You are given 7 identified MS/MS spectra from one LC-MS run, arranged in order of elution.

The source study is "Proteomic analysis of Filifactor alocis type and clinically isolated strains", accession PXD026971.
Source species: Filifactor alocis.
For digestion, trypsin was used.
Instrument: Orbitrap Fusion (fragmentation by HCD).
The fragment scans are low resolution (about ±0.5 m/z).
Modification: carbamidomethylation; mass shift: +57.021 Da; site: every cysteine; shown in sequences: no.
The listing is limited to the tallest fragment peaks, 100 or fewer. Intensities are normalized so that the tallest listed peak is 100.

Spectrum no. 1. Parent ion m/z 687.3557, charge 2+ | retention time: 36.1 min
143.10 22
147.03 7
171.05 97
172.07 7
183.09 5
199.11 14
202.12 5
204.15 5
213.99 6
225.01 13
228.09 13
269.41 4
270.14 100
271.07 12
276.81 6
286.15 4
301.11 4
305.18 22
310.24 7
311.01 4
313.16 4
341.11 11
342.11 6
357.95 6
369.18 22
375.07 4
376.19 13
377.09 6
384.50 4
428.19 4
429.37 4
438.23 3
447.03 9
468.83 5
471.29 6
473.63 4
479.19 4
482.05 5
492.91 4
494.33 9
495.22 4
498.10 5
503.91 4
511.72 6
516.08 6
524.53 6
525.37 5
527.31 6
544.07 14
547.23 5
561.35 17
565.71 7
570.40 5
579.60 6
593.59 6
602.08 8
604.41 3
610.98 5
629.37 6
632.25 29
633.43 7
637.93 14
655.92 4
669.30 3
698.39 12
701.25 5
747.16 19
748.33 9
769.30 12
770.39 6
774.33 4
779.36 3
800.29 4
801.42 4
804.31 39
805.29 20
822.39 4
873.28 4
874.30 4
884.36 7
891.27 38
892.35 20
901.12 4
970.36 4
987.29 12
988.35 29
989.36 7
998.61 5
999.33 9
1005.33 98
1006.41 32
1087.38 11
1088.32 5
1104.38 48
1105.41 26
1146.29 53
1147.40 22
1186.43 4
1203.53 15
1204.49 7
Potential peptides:
1) AVVVNSGN(+0.98)ANAATGK | high
Error: +1.6 ppm
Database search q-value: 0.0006
Fragment ions:
a2+ 143.10
y1+ 147.03
b2+ 171.05
y2+ 204.15
b3+ 270.14
y3+ 305.18
a4+ 341.11
b4+ 369.18
y4+ 376.19
y11-H2O++ 494.33
y6+ 561.35
b6+ 570.40
y7+ 632.25
y7+ 13C 633.43
y8+ 747.16
y8+ 13C 748.33
y9+ 804.31
y9+ 13C 805.29
y10-H2O+ 873.28
y10-NH3+ 874.30
y10+ 891.27
y10+ 13C 892.35
y11-H2O+ 987.29
y11-NH3+ 988.35
y11-NH3+ 13C 989.36
y11+ 1005.33
y11+ 13C 1006.41
y12-NH3+ 1087.38
y12-NH3+ 13C 1088.32
y12+ 1104.38
y12+ 13C 1105.41
y13+ 1203.53
y13+ 13C 1204.49

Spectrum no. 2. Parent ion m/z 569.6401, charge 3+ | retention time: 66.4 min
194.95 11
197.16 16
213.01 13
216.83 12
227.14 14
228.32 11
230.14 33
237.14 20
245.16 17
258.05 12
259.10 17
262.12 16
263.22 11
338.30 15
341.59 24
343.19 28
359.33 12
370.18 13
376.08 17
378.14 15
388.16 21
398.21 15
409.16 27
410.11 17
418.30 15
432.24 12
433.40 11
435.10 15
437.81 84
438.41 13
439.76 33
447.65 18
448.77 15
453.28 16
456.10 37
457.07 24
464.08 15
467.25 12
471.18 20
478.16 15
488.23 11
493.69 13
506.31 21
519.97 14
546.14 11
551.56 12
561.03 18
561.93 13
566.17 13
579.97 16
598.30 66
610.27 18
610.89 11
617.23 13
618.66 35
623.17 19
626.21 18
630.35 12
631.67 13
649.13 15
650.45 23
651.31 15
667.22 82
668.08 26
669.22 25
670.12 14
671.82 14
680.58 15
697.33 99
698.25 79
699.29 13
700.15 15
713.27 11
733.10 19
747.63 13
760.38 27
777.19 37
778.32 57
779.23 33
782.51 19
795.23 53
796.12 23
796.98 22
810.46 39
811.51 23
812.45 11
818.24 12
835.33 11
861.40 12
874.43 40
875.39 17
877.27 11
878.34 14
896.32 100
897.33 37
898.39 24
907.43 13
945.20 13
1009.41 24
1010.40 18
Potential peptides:
1) KLLDAGVITQEEFDK with an M+1 precursor | very high
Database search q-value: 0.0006
Fragment ions:
y2+ 262.12
y3+ 409.16
b9++ 456.10
b6+ 598.30
y11++ 618.66
y5+ 667.22
y5+ 13C 668.08
b7+ 697.33
y6+ 795.23
y6+ 13C 796.12
b8+ 810.46
b8+ 13C 811.51
y7+ 896.32
y7+ 13C 897.33
y8+ 1009.41
y8+ 13C 1010.40

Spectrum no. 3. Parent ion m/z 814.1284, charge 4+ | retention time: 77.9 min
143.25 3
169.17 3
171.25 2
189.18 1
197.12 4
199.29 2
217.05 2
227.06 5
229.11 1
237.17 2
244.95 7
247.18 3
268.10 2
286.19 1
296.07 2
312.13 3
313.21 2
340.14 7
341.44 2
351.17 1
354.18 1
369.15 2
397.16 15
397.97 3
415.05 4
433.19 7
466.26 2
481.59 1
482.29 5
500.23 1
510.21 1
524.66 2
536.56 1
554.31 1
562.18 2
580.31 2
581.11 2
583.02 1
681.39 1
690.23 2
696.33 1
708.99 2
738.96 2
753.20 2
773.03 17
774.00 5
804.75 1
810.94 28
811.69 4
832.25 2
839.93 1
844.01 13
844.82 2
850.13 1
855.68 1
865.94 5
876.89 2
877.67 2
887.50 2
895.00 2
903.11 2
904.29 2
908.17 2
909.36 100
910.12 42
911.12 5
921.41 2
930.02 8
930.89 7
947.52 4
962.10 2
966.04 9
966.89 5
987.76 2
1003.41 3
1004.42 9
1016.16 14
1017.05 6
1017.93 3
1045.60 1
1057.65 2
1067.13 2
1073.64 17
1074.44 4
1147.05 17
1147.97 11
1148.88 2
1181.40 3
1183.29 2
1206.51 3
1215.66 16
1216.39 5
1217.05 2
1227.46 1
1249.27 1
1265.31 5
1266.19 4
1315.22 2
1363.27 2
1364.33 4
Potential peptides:
1) EDLGIPVVHFDGDQADERNFSTEQYNTR with an M+1 precursor | very high
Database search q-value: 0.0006
Fragment ions:
b2-H2O+ 227.06
b2+ 244.95
b3-H2O+ 340.14
b4-H2O+ 397.16
b4-H2O+ 13C 397.97
b4+ 415.05
y12++ 773.03
y20+++ 810.94
y21+++ 844.01
y14++ 865.94
y22+++ 876.89
y23+++ 909.36
y15++ 930.02
y25+++ 966.04
y17++ 1016.16
y18++ 1073.64
y19++ 1147.05
y20++ 1215.66
y21++ 1265.31
y23++ 1363.27

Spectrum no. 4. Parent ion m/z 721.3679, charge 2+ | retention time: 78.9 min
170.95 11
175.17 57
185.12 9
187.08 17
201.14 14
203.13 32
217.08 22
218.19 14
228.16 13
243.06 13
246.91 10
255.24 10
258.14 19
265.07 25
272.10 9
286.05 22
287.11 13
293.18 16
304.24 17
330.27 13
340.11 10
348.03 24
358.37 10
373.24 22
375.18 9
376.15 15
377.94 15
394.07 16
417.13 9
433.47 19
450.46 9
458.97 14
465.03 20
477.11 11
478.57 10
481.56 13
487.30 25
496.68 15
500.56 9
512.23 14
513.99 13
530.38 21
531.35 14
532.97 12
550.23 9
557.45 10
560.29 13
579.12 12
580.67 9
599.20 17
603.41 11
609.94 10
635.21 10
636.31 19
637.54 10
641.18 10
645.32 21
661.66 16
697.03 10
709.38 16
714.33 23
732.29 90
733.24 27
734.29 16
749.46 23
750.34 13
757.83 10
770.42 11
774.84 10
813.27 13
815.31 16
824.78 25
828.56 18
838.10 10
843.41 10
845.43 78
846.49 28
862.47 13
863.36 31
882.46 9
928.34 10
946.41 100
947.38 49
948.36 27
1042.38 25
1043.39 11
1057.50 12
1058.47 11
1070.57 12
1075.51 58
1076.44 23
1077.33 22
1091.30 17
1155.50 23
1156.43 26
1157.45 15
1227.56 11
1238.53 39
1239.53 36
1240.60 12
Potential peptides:
1) TTYETLSDLIER with an M+1 precursor | very high
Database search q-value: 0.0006
Fragment ions:
y1+ 175.17
b2-H2O+ 185.12
b2+ 203.13
y2+ 304.24
b3-H2O+ 348.03
y3+ 417.13
b4-H2O+ 477.11
y4+ 530.38
y5+ 645.32
b6+ 709.38
y6+ 732.29
y6+ 13C 733.24
y7+ 845.43
y7+ 13C 846.49
y8+ 946.41
y8+ 13C 947.38
y9+ 1075.51
y9+ 13C 1076.44
y10+ 1238.53
y10+ 13C 1239.53

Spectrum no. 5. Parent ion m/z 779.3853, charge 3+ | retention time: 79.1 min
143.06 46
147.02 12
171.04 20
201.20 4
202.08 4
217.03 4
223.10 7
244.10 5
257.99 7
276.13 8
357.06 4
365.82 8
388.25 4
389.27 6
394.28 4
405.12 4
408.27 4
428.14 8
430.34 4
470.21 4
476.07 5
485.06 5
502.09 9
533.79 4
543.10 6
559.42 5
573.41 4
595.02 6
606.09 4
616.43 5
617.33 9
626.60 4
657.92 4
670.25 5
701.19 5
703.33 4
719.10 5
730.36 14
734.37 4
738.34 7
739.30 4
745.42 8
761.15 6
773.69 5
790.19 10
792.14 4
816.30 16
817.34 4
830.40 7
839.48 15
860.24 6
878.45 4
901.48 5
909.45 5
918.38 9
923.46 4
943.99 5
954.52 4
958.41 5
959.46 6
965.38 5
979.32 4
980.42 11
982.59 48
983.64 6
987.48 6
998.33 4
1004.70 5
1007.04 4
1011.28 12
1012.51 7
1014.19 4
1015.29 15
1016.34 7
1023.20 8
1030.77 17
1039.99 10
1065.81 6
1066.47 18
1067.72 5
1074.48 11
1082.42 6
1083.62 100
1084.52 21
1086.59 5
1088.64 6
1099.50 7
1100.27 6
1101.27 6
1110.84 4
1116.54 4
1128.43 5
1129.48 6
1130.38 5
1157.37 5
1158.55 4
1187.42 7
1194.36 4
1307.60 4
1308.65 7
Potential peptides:
1) AVSDGNDVRN(+0.98)GAISYAQDILEK | high
Error: +2.1 ppm
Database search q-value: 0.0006
Fragment ions:
a2+ 143.06
y1+ 147.02
b2+ 171.04
y2+ 276.13
y3+ 389.27
y4+ 502.09
y5+ 617.33
a8+ 730.36
y6+ 745.42
y14++ 790.19
y7+ 816.30
y7+ 13C 817.34
y15++ 839.48
b18++ 918.38
y18++ 982.59
b20++ or y19-H2O++ 1030.77
y19++ 1039.99
y9+ 1066.47
y20-H2O++ 1074.48
y20++ 1083.62
b12+ 1157.37
b12+ 13C 1158.55
y12+ 1307.60

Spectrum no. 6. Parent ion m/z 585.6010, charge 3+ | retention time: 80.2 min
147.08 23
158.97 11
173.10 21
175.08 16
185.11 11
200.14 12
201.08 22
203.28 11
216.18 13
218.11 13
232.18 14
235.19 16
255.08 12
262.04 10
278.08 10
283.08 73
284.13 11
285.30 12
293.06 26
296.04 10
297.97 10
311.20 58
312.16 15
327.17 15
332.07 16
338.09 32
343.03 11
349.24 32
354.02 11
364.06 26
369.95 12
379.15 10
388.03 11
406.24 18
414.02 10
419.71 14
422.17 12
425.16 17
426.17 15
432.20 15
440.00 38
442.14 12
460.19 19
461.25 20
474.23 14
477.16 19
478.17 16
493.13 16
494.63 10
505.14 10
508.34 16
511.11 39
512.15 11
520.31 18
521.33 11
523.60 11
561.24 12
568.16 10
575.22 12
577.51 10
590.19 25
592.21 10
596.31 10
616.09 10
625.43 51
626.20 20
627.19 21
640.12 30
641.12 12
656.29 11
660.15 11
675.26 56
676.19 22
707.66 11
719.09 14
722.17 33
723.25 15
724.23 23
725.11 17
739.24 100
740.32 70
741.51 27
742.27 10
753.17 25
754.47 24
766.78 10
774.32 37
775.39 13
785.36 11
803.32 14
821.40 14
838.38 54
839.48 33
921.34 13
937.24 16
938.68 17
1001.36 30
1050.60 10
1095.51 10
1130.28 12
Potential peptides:
1) FYEAIEYVNM(+15.99)EMAK with an M+1 precursor | very high
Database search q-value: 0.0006
Fragment ions:
y1+ 147.08
y2-H2O+ 200.14
y2+ 218.11
a2+ 283.08
b2-H2O+ 293.06
b2+ 311.20
y3+ 349.24
y7++ 419.71
b3+ 440.00
y4-H2O+ 460.19
b8++ 508.34
b4+ 511.11
b4+ 13C 512.15
y5+ 625.43
y12++ 722.17
y6+ 739.24
b6+ 753.17
y7+ 838.38
y7+ 13C 839.48
y8+ 1001.36

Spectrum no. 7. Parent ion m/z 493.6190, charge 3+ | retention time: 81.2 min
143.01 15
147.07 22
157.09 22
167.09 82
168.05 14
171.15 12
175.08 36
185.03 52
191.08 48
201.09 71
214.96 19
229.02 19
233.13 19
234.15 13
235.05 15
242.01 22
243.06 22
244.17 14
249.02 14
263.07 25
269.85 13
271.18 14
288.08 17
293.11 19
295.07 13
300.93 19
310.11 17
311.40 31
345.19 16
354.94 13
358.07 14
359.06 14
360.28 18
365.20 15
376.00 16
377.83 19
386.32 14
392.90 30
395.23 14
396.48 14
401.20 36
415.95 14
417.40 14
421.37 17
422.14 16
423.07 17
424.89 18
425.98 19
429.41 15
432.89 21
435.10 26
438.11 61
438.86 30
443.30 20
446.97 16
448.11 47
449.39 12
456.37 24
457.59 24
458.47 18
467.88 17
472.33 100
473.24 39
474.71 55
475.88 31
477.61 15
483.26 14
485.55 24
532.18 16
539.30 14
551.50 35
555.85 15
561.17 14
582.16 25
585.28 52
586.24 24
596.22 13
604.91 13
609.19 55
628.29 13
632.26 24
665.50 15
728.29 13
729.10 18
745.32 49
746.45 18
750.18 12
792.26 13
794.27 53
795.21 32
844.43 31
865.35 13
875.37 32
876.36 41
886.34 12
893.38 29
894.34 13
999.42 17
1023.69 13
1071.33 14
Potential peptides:
1) AIDHIDEVIAIIR with an M+1 precursor | very high
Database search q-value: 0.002
Fragment ions:
b2-H2O+ 167.09
y1+ 175.08
b2+ 185.03
y3++ 201.09
y2+ 288.08
y3+ 401.20
b8-H2O++ 438.11
y4+ 472.33
y4+ 13C 473.24
b5-H2O+ 532.18
b10++ 539.30
y5+ 585.28
y5+ 13C 586.24
b7+ 794.27
b7+ 13C 795.21
b8+ 893.38
b8+ 13C 894.34